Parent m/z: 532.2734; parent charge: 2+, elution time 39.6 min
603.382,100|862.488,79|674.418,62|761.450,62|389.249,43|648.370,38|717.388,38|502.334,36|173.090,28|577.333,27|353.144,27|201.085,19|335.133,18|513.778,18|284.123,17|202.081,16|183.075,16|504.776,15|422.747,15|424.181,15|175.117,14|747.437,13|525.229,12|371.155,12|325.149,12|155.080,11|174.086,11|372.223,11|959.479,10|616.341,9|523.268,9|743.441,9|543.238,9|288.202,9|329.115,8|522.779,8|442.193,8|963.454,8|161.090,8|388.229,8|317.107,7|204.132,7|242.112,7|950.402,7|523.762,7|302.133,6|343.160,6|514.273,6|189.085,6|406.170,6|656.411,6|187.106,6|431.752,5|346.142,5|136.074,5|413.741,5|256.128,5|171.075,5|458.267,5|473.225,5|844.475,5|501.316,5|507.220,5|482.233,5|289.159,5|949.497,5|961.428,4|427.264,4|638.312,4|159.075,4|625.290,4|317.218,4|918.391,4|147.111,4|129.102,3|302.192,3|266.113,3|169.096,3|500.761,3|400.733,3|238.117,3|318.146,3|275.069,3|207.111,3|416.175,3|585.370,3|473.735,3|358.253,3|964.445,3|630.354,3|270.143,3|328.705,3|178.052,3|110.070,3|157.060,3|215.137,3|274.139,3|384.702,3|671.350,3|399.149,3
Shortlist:
#1 NSDVAPYIGK - high, 90%
Mods: none
Molecular formula: C47H74N12O16
Theoretical neutral mass: 1062.5346 Da
Explained intensity: 15%
Observed mass: 1062.532 Da
Order taken from the database: P6-Y7
Matched peaks:
  129.102 y1-H2O
  136.074 Y immonium
  147.111 y1
  174.086 a2
  187.106 y2-NH3
  202.081 b2
  204.132 y2
  317.107 b3
  317.218 y3
  399.149 b4-NH3
  416.175 b4
  523.268 precursor-H2O^2+
  523.762 precursor-NH3^2+
  577.333 y5
  648.370 y6
  747.437 y7
  949.497 y9
Further peaks fit a co-eluting peptide: EATSATITLR (2+), giving y1 175.117, b2 201.085, y2 288.202, b3 302.133, y3 389.249, y4 502.334, y5 603.382, y6 674.418, y7 761.450

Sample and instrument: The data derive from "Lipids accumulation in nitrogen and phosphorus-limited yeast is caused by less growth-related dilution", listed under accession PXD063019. The study's record names Yarrowia lipolytica and Rhodotorula toruloides. Sample details: strain: IFO0880; material: cells; method: label-free data-dependent acquisition, Orbitrap Fusion Lumos. Protein digestion was performed with trypsin. MS/MS fragmentation: HCD.